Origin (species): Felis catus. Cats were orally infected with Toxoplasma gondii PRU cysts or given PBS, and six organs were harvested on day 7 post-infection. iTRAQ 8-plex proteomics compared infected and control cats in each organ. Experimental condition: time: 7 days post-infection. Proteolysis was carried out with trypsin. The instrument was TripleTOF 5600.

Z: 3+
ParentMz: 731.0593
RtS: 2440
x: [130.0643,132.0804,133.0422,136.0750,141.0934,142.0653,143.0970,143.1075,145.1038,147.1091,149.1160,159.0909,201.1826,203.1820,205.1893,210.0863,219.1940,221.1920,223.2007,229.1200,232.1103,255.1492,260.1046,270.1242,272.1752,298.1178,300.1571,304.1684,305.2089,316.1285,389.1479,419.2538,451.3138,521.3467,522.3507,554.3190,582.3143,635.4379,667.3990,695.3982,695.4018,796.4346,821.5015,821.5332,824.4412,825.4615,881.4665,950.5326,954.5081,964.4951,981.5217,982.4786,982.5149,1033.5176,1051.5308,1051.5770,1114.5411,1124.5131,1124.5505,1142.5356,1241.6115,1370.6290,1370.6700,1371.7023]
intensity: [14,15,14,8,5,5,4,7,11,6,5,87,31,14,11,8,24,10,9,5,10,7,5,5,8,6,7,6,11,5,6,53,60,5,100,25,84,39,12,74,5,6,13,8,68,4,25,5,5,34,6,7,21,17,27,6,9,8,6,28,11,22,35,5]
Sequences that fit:
1) [iTRAQ8plex]-NYLEGTC[Carbamidomethyl]VEWLAK[iTRAQ8plex] - very strong
PTMs: an iTRAQ 8-plex tag on the N-terminus, carbamidomethylation on C7 and an iTRAQ 8-plex tag on K13; Calculated mass: 2190.1604 Da; Precursor error: -2.0 ppm; Order not fixed by the main ion series: none
Fragment assignments:
imm(C(cam))	133.0422
imm(Y)	136.0750
imm(W)	159.0909
int(VE)	229.1200
int(C[Carbamidomethyl]V-CO)	232.1103
int(C[Carbamidomethyl]V)	260.1046
int(EW-H2O)	298.1178
int(LEG)	300.1571
int(EW)	316.1285
int(C[Carbamidomethyl]VE)	389.1479
b1+	419.2538
y1+	451.3138
y2+	522.3507
a2+	554.3190
b2+	582.3143
y3+	635.4379
a3+	667.3990
b3+	695.4018
y11-H2O++	796.4346
y4+	821.5332
b4+	824.4412
b5+	881.4665
b6-H2O+	964.4951
b6+	982.5149
a7+	1114.5411
b7-H2O+	1124.5505
b7+	1142.5356
b8+	1241.6115
b9+	1370.6700